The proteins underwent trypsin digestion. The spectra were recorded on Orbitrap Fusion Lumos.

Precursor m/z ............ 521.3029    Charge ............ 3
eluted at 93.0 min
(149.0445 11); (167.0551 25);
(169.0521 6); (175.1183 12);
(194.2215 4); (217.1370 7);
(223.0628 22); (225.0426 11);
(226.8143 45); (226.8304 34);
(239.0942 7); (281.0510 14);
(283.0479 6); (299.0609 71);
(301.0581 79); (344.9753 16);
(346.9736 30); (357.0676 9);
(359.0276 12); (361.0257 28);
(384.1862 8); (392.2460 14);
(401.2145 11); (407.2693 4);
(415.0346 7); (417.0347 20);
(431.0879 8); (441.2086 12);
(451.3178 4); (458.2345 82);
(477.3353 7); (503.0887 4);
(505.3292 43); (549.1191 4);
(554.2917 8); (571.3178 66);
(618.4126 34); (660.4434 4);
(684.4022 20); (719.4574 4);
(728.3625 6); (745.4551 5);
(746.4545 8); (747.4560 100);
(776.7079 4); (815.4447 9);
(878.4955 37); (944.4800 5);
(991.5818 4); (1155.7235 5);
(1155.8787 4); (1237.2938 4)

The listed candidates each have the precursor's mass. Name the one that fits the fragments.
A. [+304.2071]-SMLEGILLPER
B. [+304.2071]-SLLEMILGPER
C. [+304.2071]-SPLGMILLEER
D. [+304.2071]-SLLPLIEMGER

Result: B, [+304.2071]-SLLEMILGPER.

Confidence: near certain
Identified fragments:
  175.1183 y1
  384.1862 y3-NH3
  392.2460 b1
  401.2145 y3
  441.2086 y4-NH3
  458.2345 y4
  477.3353 a2
  505.3292 b2
  554.2917 y5-NH3
  571.3178 y5
  618.4126 b3
  684.4022 y6
  719.4574 a4
  747.4560 b4
  815.4447 y7
  878.4955 b5
  944.4800 y8
  991.5818 b6